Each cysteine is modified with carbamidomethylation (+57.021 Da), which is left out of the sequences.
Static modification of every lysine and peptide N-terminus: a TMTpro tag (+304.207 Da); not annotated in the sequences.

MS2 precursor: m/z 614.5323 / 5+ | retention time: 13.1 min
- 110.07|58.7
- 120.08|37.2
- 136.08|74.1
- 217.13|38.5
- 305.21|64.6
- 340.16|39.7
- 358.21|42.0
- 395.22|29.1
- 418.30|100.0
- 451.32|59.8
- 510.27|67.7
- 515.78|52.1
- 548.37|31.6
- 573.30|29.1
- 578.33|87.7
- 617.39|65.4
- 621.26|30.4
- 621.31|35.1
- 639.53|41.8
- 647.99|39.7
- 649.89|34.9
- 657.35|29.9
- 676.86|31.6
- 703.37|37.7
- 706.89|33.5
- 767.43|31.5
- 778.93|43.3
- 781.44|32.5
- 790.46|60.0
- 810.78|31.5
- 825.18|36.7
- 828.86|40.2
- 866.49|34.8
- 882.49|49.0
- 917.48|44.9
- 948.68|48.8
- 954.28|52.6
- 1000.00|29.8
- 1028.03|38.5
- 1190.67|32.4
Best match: LCPGGQLPFLLYGTEVHTDTNK
Confidence in the match: 90%
Bonds covered: 8 of 21 | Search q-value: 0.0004
Marked peaks: 451.32 y1; 781.44 y4; 882.49 y5; 510.27 y6++; 703.37 y10++; 418.30 b1; 578.33 b2; 917.48 b6; 340.16 int. PGGQ; 358.21 int. LPF; 110.07 imm H; 120.08 imm F; 136.08 imm Y; 305.21 tag ion

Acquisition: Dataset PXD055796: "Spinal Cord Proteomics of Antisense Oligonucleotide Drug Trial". Sample species: Homo sapiens. Digestion: trypsin. The fragmentation method was HCD, and the measurements were made on Orbitrap Astral.